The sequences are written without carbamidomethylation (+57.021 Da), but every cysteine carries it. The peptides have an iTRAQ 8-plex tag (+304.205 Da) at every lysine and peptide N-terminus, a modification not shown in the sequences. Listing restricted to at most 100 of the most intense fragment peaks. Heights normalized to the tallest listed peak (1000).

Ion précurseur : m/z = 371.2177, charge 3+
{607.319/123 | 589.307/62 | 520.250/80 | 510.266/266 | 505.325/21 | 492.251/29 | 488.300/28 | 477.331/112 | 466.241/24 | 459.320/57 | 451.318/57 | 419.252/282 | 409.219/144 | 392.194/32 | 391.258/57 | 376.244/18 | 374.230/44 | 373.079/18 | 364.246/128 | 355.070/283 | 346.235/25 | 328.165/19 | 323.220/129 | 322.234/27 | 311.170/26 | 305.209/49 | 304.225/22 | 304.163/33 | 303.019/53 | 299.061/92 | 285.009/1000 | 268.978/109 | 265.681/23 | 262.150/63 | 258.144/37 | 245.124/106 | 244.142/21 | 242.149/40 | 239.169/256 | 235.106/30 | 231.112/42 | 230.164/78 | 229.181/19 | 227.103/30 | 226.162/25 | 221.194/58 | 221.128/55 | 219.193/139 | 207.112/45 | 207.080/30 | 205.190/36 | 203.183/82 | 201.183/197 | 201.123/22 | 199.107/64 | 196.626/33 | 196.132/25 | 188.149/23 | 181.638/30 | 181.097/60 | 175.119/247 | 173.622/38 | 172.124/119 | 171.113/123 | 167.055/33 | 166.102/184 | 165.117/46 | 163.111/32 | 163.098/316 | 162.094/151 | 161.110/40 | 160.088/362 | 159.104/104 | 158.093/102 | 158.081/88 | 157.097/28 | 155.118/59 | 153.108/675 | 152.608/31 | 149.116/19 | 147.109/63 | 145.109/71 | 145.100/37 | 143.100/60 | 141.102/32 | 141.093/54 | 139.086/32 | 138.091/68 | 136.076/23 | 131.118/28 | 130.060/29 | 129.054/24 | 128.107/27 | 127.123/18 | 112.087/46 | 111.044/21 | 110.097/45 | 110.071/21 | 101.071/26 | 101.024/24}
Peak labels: 175.119 -> y1, 262.150 -> y2, 409.219 -> y3, 510.266 -> y4, 607.319 -> y5, 304.163 -> y5++, 505.325 -> b2, 158.093 -> y1-NH3, 244.142 -> y2-H2O, 245.124 -> y2-NH3, 392.194 -> y3-NH3, 492.251 -> y4-H2O, 589.307 -> y5-H2O, 364.246 -> a1, 477.331 -> a2, 112.087 -> immonium R-NH3
ID: SIPTFSR
Match confidence: 98%
Chemical formula: C43[13C]7H82N13[15N]O14
Matched intensity: 18%
Bond coverage: 5 of 6
Protein's organism: Microcystis aeruginosa

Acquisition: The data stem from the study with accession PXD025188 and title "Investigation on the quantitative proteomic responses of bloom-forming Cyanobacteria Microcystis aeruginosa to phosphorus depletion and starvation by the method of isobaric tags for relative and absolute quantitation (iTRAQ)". The sample was obtained from Microcystis aeruginosa. Conditions of this sample: strain: FACHB-905; material: cells; medium: BG-11 with varied phosphorus; time: 7 days; mixed conditions: phosphorus 5.4 mg/L (2 replicates), 0.054 mg/L (3 replicates), 0 mg/L (3 replicates); fraction: SCX fraction 6. Digestion of the proteins employed trypsin. Spectra from Q Exactive HF, fragmentation method HCD.